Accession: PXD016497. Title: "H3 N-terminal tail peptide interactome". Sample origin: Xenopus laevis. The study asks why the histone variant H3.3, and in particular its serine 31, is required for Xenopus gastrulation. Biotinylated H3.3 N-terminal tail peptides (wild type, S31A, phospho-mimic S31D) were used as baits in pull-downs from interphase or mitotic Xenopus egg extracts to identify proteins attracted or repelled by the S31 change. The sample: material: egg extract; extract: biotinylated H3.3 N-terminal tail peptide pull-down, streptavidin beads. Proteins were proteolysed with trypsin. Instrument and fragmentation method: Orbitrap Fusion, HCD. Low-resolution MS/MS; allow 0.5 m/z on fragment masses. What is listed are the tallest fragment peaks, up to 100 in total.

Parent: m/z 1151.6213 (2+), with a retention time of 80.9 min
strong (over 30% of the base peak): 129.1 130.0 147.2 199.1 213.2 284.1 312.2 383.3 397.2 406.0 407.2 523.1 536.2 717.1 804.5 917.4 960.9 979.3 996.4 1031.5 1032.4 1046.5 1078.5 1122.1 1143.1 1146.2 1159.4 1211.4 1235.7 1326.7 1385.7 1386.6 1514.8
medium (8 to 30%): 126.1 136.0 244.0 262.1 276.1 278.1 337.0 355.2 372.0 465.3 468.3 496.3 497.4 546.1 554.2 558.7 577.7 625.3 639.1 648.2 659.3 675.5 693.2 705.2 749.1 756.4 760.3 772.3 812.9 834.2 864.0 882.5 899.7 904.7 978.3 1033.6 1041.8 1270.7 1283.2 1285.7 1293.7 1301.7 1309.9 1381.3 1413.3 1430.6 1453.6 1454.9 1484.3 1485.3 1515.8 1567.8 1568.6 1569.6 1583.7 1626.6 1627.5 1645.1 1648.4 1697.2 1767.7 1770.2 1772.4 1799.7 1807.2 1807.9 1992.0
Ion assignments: 147.2: y1+ +K | 1031.5: y9+ | 1159.4: y10+ +K | 1385.7: y12+ +PE | 1514.8: y13+ +E | 960.9: y16++ +LYE | 213.2: b2+ +VL | 312.2: b3+ +V | 383.3: b4+ +A | 496.3: b5+ +L | 659.3: b6+ +Y | 917.4: b8+ +EE | 1078.5: b19++ | 129.1: y1-H2O+ | 284.1: a3+ | 355.2: a4+ | 468.3: a5+ | 760.3: a7+ | 996.4: b9-H2O+ or y17++ | 136.0: imm(Y) | 1386.6: y12+ 13C | 1515.8: y13+ 13C
Interpretation: VLVALYEEPEKPNNALDFLK, probability 99%
Mods: none
Molecular formula: C107H168N24O32
Theoretical neutral mass: 2301.2256 Da
Error: +1.0 ppm
Explained intensity: 31%
Backbone bonds with an ion: 10 of 19
Residues whose order the peaks leave open: V1-L2, P9-E10, P12-L19